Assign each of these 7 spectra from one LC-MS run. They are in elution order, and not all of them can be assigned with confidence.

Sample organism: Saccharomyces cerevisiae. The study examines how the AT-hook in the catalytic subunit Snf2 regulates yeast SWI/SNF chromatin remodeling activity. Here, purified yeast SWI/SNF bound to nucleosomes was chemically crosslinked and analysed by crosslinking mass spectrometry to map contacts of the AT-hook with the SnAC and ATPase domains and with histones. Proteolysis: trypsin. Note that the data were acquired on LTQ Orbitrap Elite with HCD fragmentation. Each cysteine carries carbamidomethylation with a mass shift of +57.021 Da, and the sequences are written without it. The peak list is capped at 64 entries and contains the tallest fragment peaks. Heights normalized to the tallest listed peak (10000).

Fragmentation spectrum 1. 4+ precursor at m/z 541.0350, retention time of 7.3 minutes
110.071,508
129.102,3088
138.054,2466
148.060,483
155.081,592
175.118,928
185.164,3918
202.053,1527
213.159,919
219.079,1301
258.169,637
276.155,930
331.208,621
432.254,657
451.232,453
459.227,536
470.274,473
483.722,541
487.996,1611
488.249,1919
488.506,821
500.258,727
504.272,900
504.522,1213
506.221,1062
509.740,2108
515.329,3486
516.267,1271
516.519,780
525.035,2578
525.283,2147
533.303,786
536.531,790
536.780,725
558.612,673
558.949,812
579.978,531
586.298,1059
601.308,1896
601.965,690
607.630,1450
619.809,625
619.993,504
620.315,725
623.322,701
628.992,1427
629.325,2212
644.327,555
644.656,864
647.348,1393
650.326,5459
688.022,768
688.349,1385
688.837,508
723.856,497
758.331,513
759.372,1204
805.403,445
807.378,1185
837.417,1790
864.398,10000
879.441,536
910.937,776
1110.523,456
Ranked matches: unassigned

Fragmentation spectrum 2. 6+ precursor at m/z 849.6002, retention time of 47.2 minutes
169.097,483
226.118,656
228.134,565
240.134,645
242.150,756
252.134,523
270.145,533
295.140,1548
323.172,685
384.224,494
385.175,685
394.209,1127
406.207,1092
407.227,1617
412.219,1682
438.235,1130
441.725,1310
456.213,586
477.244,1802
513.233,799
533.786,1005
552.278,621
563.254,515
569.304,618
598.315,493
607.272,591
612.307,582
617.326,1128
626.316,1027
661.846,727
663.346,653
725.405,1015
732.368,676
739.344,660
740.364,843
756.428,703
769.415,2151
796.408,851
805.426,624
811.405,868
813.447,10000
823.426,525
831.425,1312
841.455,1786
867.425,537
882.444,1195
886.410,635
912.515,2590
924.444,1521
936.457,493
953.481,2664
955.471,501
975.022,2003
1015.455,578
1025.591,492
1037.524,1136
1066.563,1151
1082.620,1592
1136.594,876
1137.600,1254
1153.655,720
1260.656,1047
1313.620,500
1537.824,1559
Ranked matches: unassigned

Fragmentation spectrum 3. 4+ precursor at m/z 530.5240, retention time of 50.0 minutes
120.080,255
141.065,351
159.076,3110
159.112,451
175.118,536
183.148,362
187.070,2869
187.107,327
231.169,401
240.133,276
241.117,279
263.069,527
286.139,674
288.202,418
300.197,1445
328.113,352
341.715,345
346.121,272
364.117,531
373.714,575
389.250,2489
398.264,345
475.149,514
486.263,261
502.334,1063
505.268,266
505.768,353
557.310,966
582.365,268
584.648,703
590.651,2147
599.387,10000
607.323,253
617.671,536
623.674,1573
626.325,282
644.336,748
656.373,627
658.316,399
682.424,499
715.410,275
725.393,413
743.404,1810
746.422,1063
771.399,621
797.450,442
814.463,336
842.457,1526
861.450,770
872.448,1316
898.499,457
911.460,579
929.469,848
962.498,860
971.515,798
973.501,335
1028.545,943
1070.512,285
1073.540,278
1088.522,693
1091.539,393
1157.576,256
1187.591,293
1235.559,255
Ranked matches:
1. DAVTDRLASVETDM(+15.99)PLTLR | 99%
PTMs: oxidation on M14
Formula: C88H151N25O33S
Error: +2.0 ppm
Explained intensity: 66%
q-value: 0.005
Protein match: Regulatory protein GAL4 (GAL4, P04386)
Protein positions: 105-123
Assigned peaks:
175.118  y1
288.202  y2
389.250  y3
502.334  y4
599.387  y5
300.197  y5++
746.422  y6
373.714  y6++
861.450  y7
962.498  y8
1091.539  y9
187.070  b2
286.139  b3
658.316  b6
771.399  b7
929.469  b9
1028.545  b10
1157.576  b11
582.365  y5-NH3
682.424  y6-CH4SO
341.715  y6-CH4SO++
797.450  y7-CH4SO
898.499  y8-CH4SO
911.460  b9-H2O
505.768  b10-H2O++
159.076  a2
743.404  a7
159.112  internal-SV-CO
187.107  internal-SV
263.069  internal-DM(+15.99)
364.117  internal-TDM(+15.99)
486.263  internal-TDRL

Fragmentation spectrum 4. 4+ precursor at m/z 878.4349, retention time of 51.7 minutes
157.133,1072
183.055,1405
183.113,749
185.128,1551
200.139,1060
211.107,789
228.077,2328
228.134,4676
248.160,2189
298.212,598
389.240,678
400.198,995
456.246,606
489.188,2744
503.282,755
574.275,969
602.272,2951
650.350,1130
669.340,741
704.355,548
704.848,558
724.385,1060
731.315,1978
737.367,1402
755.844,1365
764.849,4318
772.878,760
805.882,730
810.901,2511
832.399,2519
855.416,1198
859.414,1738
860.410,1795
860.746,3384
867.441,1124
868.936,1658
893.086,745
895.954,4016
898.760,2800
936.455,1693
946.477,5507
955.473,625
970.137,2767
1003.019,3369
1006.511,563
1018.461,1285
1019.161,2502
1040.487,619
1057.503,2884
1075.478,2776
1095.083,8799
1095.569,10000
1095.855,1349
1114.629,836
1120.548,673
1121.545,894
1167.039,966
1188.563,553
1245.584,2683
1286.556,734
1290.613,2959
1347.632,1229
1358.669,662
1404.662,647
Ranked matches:
1. LNLDFTLNPNESDKSLVSDTSVDSTGRELDTK | 99%
PTMs: none
Formula: C147H240N40O59
Error: +2.7 ppm
Explained intensity: 30%
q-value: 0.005
Protein match: Bud site selection protein 4 (BUD4, P47136)
Protein positions: 218-249
Assigned peaks:
248.160  y2
1006.511  y9
1121.545  y10
704.848  y13++
805.882  y15++
855.416  y16++
955.473  y18++
1120.548  y21++
1290.613  y24++
860.746  y24+++
1347.632  y25++
898.760  y25+++
936.455  y26+++
970.137  y27+++
1019.161  y28+++
1057.503  y29+++
228.134  b2
456.246  b4
704.355  b6
1358.669  b12
211.107  b2-NH3
200.139  a2

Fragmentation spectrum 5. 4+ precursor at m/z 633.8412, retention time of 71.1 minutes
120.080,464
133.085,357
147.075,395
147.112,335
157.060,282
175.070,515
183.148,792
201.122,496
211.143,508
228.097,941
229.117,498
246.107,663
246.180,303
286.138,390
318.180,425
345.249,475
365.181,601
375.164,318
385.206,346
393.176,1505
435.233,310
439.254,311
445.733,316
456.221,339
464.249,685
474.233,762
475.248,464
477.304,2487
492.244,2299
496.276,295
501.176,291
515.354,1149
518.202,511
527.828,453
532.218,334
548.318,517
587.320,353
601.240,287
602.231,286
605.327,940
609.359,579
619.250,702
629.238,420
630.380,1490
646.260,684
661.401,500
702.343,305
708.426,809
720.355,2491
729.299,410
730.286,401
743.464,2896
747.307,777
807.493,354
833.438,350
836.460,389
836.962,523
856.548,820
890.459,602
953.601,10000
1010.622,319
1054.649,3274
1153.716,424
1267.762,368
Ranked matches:
1. SSAFVIDIGASGCNVTPIIDGIVVK | 99%
PTMs: only the fixed ones
Formula: C112H186N28O36S
Error: +2.0 ppm
Explained intensity: 81%
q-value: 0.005
Protein match: Actin-related protein 7 (ARP7, Q12406)
Protein positions: 152-176
Assigned peaks:
147.112  y1
246.180  y2
345.249  y3
515.354  y5
630.380  y6
743.464  y7
856.548  y8
953.601  y9
477.304  y9++
1054.649  y10
527.828  y10++
1153.716  y11
1267.762  y12
175.070  b2
246.107  b3
393.176  b4
492.244  b5
605.327  b6
720.355  b7
833.438  b8
890.459  b9
157.060  b2-H2O
228.097  b3-H2O
375.164  b4-H2O
474.233  b5-H2O
587.320  b6-H2O
702.343  b7-H2O
147.075  a2
365.181  a4
464.249  a5
183.148  internal-PI-CO
201.122  internal-VT
211.143  internal-PI
229.117  internal-ID
286.138  internal-DIG
318.180  internal-AFV
385.206  internal-DGIV
439.254  internal-PIID
496.276  internal-PIIDG
609.359  internal-PIIDGI
120.080  imm. F

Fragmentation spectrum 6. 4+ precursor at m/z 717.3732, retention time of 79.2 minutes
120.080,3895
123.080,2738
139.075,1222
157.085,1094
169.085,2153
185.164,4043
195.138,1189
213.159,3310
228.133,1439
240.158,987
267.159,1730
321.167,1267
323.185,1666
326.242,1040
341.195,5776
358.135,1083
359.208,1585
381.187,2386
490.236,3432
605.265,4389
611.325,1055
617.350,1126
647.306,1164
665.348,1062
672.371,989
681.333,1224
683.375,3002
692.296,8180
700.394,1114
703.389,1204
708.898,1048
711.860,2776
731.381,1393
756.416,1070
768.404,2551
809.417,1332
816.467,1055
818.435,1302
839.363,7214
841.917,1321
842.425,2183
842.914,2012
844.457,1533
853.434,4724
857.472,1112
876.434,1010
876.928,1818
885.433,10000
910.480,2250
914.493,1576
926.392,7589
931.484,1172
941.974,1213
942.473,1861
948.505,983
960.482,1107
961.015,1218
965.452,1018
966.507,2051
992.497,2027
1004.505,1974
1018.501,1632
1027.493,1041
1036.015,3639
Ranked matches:
1. VLINDQLSTISM(+15.99)ILRNISFSDNNSR | 99%
PTMs: oxidation on M12
Formula: C121H204N36O42S
Error: -0.6 ppm
Explained intensity: 62%
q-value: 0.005
Protein match: SWI/SNF chromatin-remodeling complex subunit SWI1 (SWI1, P09547)
Protein positions: 912-936
Assigned peaks:
490.236  y4
605.265  y5
692.296  y6
839.363  y7
926.392  y8
711.860  y12++
768.404  y13++
841.917  y14++
885.433  y15++
941.974  y16++
992.497  y17++
1036.015  y18++
213.159  b2
326.242  b3
683.375  b6
857.472  b15++
914.493  b16++
853.434  y15-CH4SO++
876.434  y15-H2O++
876.928  y15-NH3++
1027.493  y18-NH3++
966.507  b9-H2O
185.164  a2
228.133  internal-IN
358.135  internal-NDQ
120.080  imm. F
842.425  y14++ M+1
942.473  y16++ M+1

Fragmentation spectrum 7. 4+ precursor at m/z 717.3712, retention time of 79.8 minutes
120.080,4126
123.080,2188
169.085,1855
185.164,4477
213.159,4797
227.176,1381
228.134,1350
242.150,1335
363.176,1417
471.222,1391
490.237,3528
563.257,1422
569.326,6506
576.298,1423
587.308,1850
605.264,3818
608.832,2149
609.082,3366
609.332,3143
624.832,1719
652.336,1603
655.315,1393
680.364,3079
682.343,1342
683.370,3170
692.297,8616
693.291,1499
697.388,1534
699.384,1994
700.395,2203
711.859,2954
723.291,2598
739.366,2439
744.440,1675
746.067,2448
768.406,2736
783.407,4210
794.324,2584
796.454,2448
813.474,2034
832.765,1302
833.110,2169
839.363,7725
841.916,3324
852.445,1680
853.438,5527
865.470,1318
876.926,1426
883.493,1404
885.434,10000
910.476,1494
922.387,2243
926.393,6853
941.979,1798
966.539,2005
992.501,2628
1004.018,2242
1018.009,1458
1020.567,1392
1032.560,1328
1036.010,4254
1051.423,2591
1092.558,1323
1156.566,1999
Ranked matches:
1. VLINDQLSTISM(+15.99)ILRNISFSDNNSR | 99%
PTMs: oxidation on M12
Formula: C121H204N36O42S
Error: -3.4 ppm
Explained intensity: 57%
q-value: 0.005
Protein match: SWI/SNF chromatin-remodeling complex subunit SWI1 (SWI1, P09547)
Protein positions: 912-936
Assigned peaks:
490.237  y4
605.264  y5
692.297  y6
839.363  y7
926.393  y8
655.315  y11++
711.859  y12++
768.406  y13++
841.916  y14++
885.434  y15++
941.979  y16++
992.501  y17++
1036.010  y18++
1092.558  y19++
213.159  b2
683.370  b6
796.454  b7
883.493  b8
853.438  y15-CH4SO++
876.926  y15-NH3++
1004.018  y18-CH4SO++
865.470  b8-H2O
966.539  b9-H2O
185.164  a2
227.176  internal-LI
228.134  internal-IN
242.150  internal-QL
471.222  internal-INDQ
120.080  imm. F